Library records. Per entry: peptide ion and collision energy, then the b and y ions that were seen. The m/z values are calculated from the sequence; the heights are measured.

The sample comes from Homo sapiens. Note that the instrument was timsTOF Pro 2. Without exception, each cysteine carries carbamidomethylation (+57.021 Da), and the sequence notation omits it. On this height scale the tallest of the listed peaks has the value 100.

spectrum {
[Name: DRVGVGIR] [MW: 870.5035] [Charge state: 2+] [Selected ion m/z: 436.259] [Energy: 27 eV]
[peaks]
272.135  100 (b2)
345.224  71 (y3)
428.225  51 (b4)
501.314  37 (y5)
527.294  42 (b5)
584.315  88 (b6)
600.383  40 (y6)
697.399  71 (b7)
}

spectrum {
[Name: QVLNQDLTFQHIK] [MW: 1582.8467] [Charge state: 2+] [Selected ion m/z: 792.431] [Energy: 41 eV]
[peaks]
228.134  40 (b2)
341.218  42 (b3)
397.256  40 (y3)
455.261  34 (b4)
525.314  42 (y4)
583.320  40 (b5)
672.383  100 (y5)
698.347  44 (b6)
773.430  58 (y6)
886.515  72 (y7)
912.479  35 (b8)
1001.541  37 (y8)
1129.600  82 (y9)
1243.643  35 (y10)
1356.727  22 (y11)
}

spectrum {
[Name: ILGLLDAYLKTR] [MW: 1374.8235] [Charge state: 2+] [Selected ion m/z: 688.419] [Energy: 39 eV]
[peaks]
227.175  55 (b2)
284.197  89 (b3)
397.281  69 (b4)
404.262  43 (y3)
625.392  51 (b6)
680.409  62 (y5)
751.446  26 (y6)
859.492  33 (b8)
866.473  87 (y7)
979.557  100 (y8)
1092.641  52 (y9)
1149.663  57 (y10)
1201.719  6 (b11)
1262.747  38 (y11)
}

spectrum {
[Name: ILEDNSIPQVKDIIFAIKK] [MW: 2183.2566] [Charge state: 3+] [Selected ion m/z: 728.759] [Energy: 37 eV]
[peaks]
227.175  100 (b2)
275.208  53 (y2)
356.218  42 (b3)
388.292  51 (y3)
471.245  44 (b4)
585.288  53 (b5)
587.882  60 (y10++)
606.397  44 (y5)
672.320  43 (b6)
676.856  54 (b12++)
700.437  57 (y12++)
719.481  48 (y6)
756.979  50 (y13++)
785.404  25 (b7)
789.940  58 (b14++)
800.495  58 (y14++)
832.565  45 (y7)
857.517  33 (y15++)
915.030  46 (y16++)
979.552  55 (y17++)
1036.094  65 (y18++)
1075.687  32 (y9)
1174.756  55 (y10)
1352.706  56 (b12)
1399.867  40 (y12)
}

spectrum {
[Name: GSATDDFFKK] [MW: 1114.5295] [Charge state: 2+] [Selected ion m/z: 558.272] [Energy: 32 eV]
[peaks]
422.276  58 (y3)
569.345  57 (y4)
684.372  100 (y5)
799.398  23 (y6)
900.446  89 (y7)
971.483  38 (y8)
}

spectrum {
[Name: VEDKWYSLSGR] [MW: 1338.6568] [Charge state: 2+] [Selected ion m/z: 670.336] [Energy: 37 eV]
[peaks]
319.172  19 (y3)
344.145  33 (b3)
432.257  31 (y4)
472.240  48 (b4)
519.289  68 (y5)
658.320  22 (b5)
682.352  100 (y6)
821.383  17 (b6)
868.431  59 (y7)
908.415  21 (b7)
996.526  38 (y8)
1021.499  10 (b8)
1111.553  20 (y9)
1240.596  32 (y10)
}

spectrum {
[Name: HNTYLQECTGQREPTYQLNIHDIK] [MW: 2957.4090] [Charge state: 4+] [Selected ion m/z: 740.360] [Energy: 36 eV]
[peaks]
260.197  61 (y2)
375.224  42 (y3)
426.751  51 (y7++)
443.706  54 (b7++)
490.780  29 (y8++)
512.283  36 (y4)
516.220  30 (b4)
572.311  46 (y9++)
574.245  68 (b9++)
625.367  24 (y5)
629.304  86 (b5)
739.410  34 (y6)
757.363  70 (b6)
809.357  43 (b13++)
813.934  45 (y13++)
852.494  51 (y7)
886.405  24 (b7)
906.474  57 (y15++)
908.408  43 (b15++)
980.552  51 (y8)
989.939  44 (b16++)
1037.013  46 (y17++)
1046.436  58 (b8)
1053.969  37 (b17++)
1101.534  45 (y18++)
1143.616  40 (y9)
1165.563  33 (y19++)
1167.532  32 (b19++)
1204.505  17 (b10)
1222.105  35 (y20++)
1224.074  100 (b20++)
1244.663  41 (y10)
}

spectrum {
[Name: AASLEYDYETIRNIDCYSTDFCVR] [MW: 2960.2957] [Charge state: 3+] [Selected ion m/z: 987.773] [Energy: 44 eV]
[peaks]
230.114  40 (b3)
343.198  36 (b4)
472.240  62 (b5)
524.232  52 (y8++)
581.286  36 (y4)
604.247  65 (y9++)
635.304  34 (b6)
661.761  46 (y10++)
696.313  54 (y5)
750.330  53 (b7)
763.860  38 (b13++)
775.324  21 (y12++)
797.361  21 (y6)
820.402  77 (b14++)
853.375  62 (y13++)
884.393  54 (y7)
909.917  34 (y14++)
913.394  57 (b8)
960.441  37 (y15++)
1024.962  40 (y16++)
1039.462  30 (b17++)
1042.436  36 (b9)
1047.456  18 (y8)
1106.494  34 (y17++)
1133.502  27 (b19++)
1143.484  17 (b10)
1164.007  40 (y18++)
1207.487  29 (y9)
1245.539  100 (y19++)
1256.568  54 (b11)
1310.060  44 (y20++)
1322.514  31 (y10)
1366.602  40 (y21++)
1410.118  36 (y22++)
1412.669  25 (b12)
1445.637  32 (y23++)
}

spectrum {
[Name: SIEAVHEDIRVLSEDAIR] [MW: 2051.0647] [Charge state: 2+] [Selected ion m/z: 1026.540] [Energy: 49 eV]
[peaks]
359.240  77 (y3)
474.267  51 (y4)
766.373  100 (b7)
881.400  44 (b8)
994.484  84 (b9)
1249.654  54 (b11)
1578.812  63 (b14)
}

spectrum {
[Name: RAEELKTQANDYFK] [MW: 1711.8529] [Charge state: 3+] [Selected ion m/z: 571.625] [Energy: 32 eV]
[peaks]
357.188  30 (b3)
364.208  53 (b6++)
414.732  55 (b7++)
457.245  83 (y3)
486.231  100 (b4)
557.780  99 (y9++)
571.302  63 (b10++)
572.271  30 (y4)
599.315  31 (b5)
628.815  97 (b11++)
686.314  60 (y5)
710.347  50 (b12++)
727.410  38 (b6)
757.352  54 (y6)
783.881  67 (b13++)
828.457  41 (b7)
885.410  68 (y7)
956.516  70 (b8)
986.458  79 (y8)
1114.553  60 (y9)
1256.623  43 (b11)
}

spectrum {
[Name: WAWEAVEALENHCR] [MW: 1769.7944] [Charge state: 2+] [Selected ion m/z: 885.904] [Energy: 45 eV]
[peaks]
258.124  67 (b2)
444.203  82 (b3)
472.209  72 (y3)
573.246  69 (b4)
586.251  100 (y4)
644.283  32 (b5)
715.294  79 (y5)
743.351  40 (b6)
828.378  34 (y6)
872.394  22 (b7)
899.415  68 (y7)
943.431  30 (b8)
1028.458  70 (y8)
1127.526  72 (y9)
1198.563  51 (y10)
1327.606  64 (y11)
1513.685  43 (y12)
1584.722  21 (y13)
}

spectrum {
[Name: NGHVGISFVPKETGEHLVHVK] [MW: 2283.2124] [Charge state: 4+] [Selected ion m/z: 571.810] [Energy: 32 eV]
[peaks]
309.131  39 (b3)
333.172  49 (b7++)
366.729  44 (y6++)
383.240  33 (y3)
406.706  100 (b8++)
408.199  44 (b4)
431.251  40 (y7++)
465.220  30 (b5)
482.309  71 (y4)
510.285  36 (y9++)
574.807  55 (y10++)
578.305  67 (b6)
595.393  13 (y5)
638.854  66 (y11++)
665.337  26 (b7)
687.380  88 (y12++)
736.915  34 (y13++)
812.405  53 (b8)
845.421  40 (b16++)
853.965  41 (y15++)
901.963  51 (b17++)
911.473  46 (b9)
918.516  27 (y8)
1019.563  21 (y9)
1148.606  35 (y10)
1373.754  36 (y12)
}

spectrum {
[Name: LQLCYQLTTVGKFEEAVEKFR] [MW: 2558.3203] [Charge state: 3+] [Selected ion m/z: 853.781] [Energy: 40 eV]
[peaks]
242.150  93 (b2)
322.187  37 (y2)
355.234  73 (b3)
450.282  57 (y3)
579.325  20 (y4)
670.354  59 (y11++)
678.328  51 (b5)
678.393  28 (y5)
719.888  46 (y12++)
749.430  80 (y6)
770.412  90 (y13++)
806.387  54 (b6)
820.936  95 (y14++)
841.435  63 (b14++)
877.478  100 (y15++)
878.473  51 (y7)
919.471  37 (b7)
941.474  31 (b16++)
941.507  75 (y16++)
1020.518  19 (b8)
1023.039  79 (y17++)
1103.054  67 (y18++)
1154.584  43 (y9)
1159.596  99 (y19++)
1193.112  42 (b20++)
1223.625  64 (y20++)
1339.700  76 (y11)
1438.769  71 (y12)
}

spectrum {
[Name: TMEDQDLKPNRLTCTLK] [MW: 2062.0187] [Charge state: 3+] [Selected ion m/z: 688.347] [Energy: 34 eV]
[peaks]
362.138  52 (b3)
477.165  12 (b4)
521.275  41 (y4)
551.805  30 (y9++)
615.853  37 (y10++)
622.323  23 (y5)
672.395  45 (y11++)
720.250  26 (b6)
729.909  29 (y12++)
793.938  35 (y13++)
851.451  40 (y14++)
915.973  100 (y15++)
958.964  38 (b16++)
1102.604  19 (y9)
1343.783  26 (y11)
}